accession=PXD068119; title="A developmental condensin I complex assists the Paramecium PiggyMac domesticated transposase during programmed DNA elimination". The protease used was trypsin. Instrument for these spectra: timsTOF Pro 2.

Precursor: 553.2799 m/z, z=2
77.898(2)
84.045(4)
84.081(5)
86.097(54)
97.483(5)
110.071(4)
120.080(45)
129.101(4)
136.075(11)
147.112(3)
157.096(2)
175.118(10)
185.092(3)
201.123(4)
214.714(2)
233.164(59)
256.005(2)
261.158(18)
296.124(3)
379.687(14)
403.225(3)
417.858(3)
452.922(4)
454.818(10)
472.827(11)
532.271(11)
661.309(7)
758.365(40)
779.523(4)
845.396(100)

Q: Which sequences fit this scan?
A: FISPEEVER [confident]

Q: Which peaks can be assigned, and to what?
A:
175.118,y1
403.225,y3
532.271,y4
661.309,y5
758.365,y6
379.687,y6²⁺
845.396,y7
261.158,b2
233.164,a2
157.096,int SP-CO
185.092,int SP
201.123,int IS
84.045,imm E-H2O
86.097,imm L/I
120.080,imm F

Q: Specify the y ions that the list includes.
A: y1, y3, y4, y5, y6 and y7.

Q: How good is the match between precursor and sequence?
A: A theoretical m/z of 553.2798 puts the error at +0.1 ppm.